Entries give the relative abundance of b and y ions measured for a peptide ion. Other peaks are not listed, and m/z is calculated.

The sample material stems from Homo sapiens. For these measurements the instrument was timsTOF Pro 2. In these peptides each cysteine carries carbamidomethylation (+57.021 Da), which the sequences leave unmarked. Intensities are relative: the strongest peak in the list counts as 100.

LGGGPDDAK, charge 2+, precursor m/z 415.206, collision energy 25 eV
285.16 (27) (b4),
333.18 (63) (y3),
448.20 (22) (y4),
545.26 (76) (y5),
602.28 (31) (y6),
659.30 (69) (y7),
716.32 (100) (y8)

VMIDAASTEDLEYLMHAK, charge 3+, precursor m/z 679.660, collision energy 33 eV
231.12 (31) (b2),
355.21 (20) (y3),
459.23 (55) (b4),
486.25 (29) (y4),
530.26 (15) (b5),
599.33 (38) (y5),
601.30 (25) (b6),
624.80 (30) (y10(2+)),
675.32 (33) (y11(2+)),
688.33 (17) (b7),
718.84 (30) (y12(2+)),
754.36 (71) (y13(2+)),
762.40 (100) (y6),
789.88 (26) (y14(2+)),
847.39 (57) (y15(2+)),
891.44 (22) (y7),
903.93 (31) (y16(2+)),
945.93 (29) (b17(2+)),
969.45 (17) (y17(2+)),
1004.52 (34) (y8),
1033.45 (15) (b10),
1119.55 (15) (y9),
1248.59 (8) (y10),
1436.67 (17) (y12)

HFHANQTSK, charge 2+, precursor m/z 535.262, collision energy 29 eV
234.14 (76) (y2),
285.13 (100) (b2),
335.19 (81) (y3),
422.19 (79) (b3),
463.25 (87) (y4),
493.23 (64) (b4),
577.29 (61) (y5),
607.27 (40) (b5),
648.33 (54) (y6),
735.33 (57) (b6),
785.39 (93) (y7),
836.38 (63) (b7),
932.46 (40) (y8)

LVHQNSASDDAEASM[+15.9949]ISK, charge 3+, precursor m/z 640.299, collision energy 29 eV
326.67 (67) (y6(2+)),
347.23 (37) (y3),
350.22 (57) (b3),
476.73 (49) (b9(2+)),
478.28 (11) (b4),
534.24 (73) (b10(2+)),
569.76 (54) (b11(2+)),
581.30 (100) (y5),
592.32 (12) (b5),
620.77 (60) (y12(2+)),
634.28 (12) (b12(2+)),
652.33 (41) (y6),
669.80 (66) (b13(2+)),
679.35 (62) (b6),
750.39 (47) (b7),
781.38 (50) (y7),
852.41 (55) (y8),
952.45 (30) (b9),
1138.51 (11) (b11)